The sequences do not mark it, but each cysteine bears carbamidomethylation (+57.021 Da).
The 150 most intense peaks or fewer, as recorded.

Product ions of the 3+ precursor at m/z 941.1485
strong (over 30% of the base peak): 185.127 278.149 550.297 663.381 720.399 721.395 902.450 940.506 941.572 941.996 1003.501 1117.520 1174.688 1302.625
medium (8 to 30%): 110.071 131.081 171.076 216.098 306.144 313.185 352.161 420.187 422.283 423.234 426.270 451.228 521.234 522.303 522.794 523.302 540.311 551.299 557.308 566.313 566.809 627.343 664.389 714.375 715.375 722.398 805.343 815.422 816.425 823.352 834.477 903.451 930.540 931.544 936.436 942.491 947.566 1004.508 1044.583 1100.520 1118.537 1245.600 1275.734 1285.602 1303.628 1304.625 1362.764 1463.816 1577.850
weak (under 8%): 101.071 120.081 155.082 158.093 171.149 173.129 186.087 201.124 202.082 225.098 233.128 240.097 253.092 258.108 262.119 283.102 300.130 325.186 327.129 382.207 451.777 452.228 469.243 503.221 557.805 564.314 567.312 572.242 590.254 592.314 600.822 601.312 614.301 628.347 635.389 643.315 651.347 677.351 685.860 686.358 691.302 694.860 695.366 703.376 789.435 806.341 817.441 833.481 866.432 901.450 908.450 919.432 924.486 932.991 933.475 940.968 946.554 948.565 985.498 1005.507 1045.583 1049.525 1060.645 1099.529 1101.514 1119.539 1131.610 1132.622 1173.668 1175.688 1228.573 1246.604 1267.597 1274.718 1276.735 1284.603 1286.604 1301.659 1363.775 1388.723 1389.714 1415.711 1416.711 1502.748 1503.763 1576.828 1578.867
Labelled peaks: {"101.071": "imm(Q)", "110.071": "imm(H)", "155.082": "int. GP", "158.093": "int. GQ-CO", "171.149": "a_2", "173.129": "int. SL-CO", "185.127": "y_1", "186.087": "int. GQ", "201.124": "int. SL", "202.082": "int. NS", "216.098": "int. NT", "225.098": "int. DH-CO", "253.092": "int. DH", "300.130": "int. GQN", "313.185": "y_2", "325.186": "int. PLN", "352.161": "int. VDH", "382.207": "int. GPLN", "423.234": "a_4", "426.270": "y_3", "451.228": "b_4", "452.228": "b_4 isotope", "522.303": "y_4-H2O", "522.794": "b_10^2+", "540.311": "y_4", "550.297": "b_5", "551.299": "b_5 isotope", "557.308": "b_11-H2O^2+", "557.805": "b_11-H2O^2+ isotope", "566.313": "b_11^2+", "566.809": "b_11^2+ isotope", "567.312": "b_11^2+ 2nd isotope", "600.822": "b_12-H2O^2+", "601.312": "b_12-NH3^2+", "614.301": "y_11-H2O^2+", "627.343": "y_5", "628.347": "y_5 isotope", "635.389": "a_6", "651.347": "b_13-H2O^2+", "663.381": "b_6", "664.389": "b_6 isotope", "694.860": "b_14-H2O^2+", "695.366": "b_14-H2O^2+ isotope", "714.375": "y_6", "715.375": "y_6 isotope", "720.399": "b_7", "815.422": "y_7", "816.425": "y_7 isotope", "901.450": "b_18-NH3^2+", "902.450": "y_8", "903.451": "y_8 isotope", "930.540": "b_9", "931.544": "b_9 isotope", "985.498": "y_9-H2O", "1003.501": "y_9", "1004.508": "y_9 isotope", "1005.507": "y_9 2nd isotope", "1044.583": "b_10", "1045.583": "b_10 isotope", "1099.529": "y_10-H2O", "1100.520": "y_10-NH3", "1101.514": "y_10-NH3 isotope", "1131.610": "b_11", "1132.622": "b_11 isotope", "1228.573": "y_11-NH3", "1245.600": "y_11", "1246.604": "y_11 isotope", "1284.603": "y_12-H2O", "1285.602": "y_12-NH3", "1286.604": "y_12-NH3 isotope", "1302.625": "y_12", "1303.628": "y_12 isotope", "1304.625": "y_12 2nd isotope", "1388.723": "b_14-H2O", "1415.711": "y_13", "1416.711": "y_13 isotope", "1502.748": "y_14", "1503.763": "y_14 isotope", "1576.828": "b_16"}
Interpretation: VVDHVLGPLNSSTSLGQNTSTSSNLQR(+10)
Confidence in the match: 99%
Mods: a heavy SILAC label on R27; Explained intensity: 51%; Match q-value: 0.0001; Protein's organism: Homo sapiens; Precursor neutral mass: 2820.424 Da; Order not fixed by the main ion series: V1-H4, P8-L9, S12-T13, Q17-N18

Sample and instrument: The biological source of the sample is Homo sapiens. Sample conditions: strain: HEK293T; material: nuclear extract pull-down; extract: mononucleosome pull-down, in-gel digest; bait: H2AK119ub1 mononucleosome and unmodified H2A mononucleosome mixed. The proteins were cleaved with trypsin. Which instrument and fragmentation? Q Exactive and HCD.